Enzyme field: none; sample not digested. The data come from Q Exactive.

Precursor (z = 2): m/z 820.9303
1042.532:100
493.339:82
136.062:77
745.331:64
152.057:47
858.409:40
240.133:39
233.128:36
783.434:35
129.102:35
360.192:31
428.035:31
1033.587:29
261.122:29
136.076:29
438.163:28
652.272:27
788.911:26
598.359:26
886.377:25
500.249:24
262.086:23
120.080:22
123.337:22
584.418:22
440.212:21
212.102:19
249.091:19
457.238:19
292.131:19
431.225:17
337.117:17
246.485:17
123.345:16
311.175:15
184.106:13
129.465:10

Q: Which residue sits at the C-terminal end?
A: Glycine, symbol G.

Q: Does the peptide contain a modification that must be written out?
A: Yes, specifically cyclisation to pyroglutamate on the N-terminus and oxidation on M13.

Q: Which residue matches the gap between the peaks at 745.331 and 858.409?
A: For a gap of 113.078, the match is leucine or isoleucine (L/I), with residue mass 113.084.

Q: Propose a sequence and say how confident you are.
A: (pyro)-QKPYVALIHGITM(ox)GGG
P(correct): 99%

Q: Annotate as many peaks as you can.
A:
1042.532	y11
745.331	y8
858.409	y9
240.133	b2
783.434	b7
360.192	int PYV
1033.587	b9
136.076	imm Y
438.163	y5
500.249	b4
262.086	int M(ox)GG
431.225	int PYVA
337.117	y4